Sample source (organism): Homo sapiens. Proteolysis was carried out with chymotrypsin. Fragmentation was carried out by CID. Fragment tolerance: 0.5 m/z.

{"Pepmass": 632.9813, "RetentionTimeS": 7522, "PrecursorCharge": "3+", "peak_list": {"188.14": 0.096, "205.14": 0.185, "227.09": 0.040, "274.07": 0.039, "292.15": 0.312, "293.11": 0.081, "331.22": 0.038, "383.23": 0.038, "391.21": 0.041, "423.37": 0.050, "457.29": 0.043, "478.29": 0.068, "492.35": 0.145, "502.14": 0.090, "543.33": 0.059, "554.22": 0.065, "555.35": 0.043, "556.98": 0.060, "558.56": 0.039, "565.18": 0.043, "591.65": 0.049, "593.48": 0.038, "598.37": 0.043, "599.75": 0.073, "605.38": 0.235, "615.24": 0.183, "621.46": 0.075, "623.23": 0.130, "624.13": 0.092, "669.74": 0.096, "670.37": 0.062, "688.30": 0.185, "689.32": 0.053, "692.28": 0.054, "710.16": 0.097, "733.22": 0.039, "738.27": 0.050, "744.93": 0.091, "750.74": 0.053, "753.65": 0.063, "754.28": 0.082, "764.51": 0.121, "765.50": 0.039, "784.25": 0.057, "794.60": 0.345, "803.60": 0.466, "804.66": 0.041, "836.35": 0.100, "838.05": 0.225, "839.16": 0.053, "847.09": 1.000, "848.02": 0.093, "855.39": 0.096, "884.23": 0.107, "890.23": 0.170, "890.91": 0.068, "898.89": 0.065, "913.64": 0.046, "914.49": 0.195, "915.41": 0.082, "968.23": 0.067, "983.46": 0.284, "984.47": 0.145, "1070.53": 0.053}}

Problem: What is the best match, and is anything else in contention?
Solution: GC[+57.0215]LVKDYFPEPVTVSW, probability 99%

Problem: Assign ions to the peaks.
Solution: 205.14 y(1); 274.07 y(2)-H2O; 292.15 y(2); 331.22 b(3); 391.21 y(3); 492.35 y(4) or b(8)(2+); 605.38 b(10)(2+); 670.37 y(6)-H2O; 688.30 y(6); 689.32 y(6)+i; 744.93 b(13)-H2O(2+); 754.28 b(13)(2+); 794.60 b(14)-H2O(2+); 803.60 b(14)(2+); 836.35 b(7); 838.05 b(15)-H2O(2+); 847.09 b(15)(2+); 914.49 y(8); 915.41 y(8)+i; 983.46 b(8); 984.47 b(8)+i

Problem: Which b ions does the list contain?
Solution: b3, b7, b8, b10, b13, b14 and b15.

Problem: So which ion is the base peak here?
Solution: The ion observed at m/z 847.09 is b(15)(2+). It represents the first 15 residues (GCLVKDYFPEPVTVS), charge 2+.

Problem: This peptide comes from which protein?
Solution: Immunoglobulin gamma-1 heavy chain (P0DOX5), residues 145 to 160 (shared; other genes: 4).